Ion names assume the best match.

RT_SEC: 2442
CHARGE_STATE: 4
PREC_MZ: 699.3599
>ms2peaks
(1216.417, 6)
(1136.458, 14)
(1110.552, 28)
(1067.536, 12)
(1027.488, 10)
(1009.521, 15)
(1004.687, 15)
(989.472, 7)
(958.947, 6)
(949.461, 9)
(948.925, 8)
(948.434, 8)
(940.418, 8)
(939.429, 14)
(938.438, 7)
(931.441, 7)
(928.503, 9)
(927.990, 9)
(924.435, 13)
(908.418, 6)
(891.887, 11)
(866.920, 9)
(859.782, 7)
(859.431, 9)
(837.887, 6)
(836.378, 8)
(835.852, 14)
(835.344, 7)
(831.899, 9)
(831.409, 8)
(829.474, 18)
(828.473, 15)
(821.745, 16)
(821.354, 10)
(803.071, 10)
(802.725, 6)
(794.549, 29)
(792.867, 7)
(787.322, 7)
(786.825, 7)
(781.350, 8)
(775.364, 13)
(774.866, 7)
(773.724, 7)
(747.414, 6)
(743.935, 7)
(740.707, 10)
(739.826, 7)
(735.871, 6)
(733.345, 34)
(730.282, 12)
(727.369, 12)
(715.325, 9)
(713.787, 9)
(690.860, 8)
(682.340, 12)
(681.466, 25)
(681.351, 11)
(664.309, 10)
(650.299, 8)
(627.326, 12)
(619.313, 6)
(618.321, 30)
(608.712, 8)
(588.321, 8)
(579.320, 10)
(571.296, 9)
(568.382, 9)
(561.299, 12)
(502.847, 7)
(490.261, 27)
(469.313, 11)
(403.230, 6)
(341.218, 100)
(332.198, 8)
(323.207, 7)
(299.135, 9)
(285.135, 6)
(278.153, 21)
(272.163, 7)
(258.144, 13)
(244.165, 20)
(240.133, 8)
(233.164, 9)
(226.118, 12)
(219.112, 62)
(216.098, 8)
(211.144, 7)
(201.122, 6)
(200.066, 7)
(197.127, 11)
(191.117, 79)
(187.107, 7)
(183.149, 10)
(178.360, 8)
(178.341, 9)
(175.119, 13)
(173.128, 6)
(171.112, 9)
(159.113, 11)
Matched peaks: y2 = 244.17, y3 = 341.22, y3(2+) = 171.11, y4 = 469.31, y5 = 568.38, y6 = 681.47, y7 = 794.55, y9 = 1004.69, y9(2+) = 502.85, y13(2+) = 743.94, y16(2+) = 927.99, y17(2+) = 1009.52, y19(2+) = 1110.55, y19(3+) = 740.71, y20(3+) = 773.72, y22(3+) = 821.75, y23(3+) = 859.43, b2 = 219.11, b3 = 332.20, y3-18 = 323.21, a2 = 191.12, int. LGS-18 = 240.13, int. LGS = 258.14
Putative peptide: AFLGSVSDYC(+57.02)AHHANC(+57.02)PILIVKPPK - very high
Modified residues: carbamidomethylation on C10 and carbamidomethylation on C16
Monoisotopic mass: 2793.4095 Da
Error: +0.4 ppm
Cleavages seen: 14 of 24
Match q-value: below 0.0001
Observed mass: 2793.410 Da

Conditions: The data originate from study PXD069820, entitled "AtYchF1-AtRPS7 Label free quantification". The sample material stems from Arabidopsis thaliana. The proteins had been digested by trypsin. Data were collected with HCD fragmentation on Orbitrap Fusion Lumos.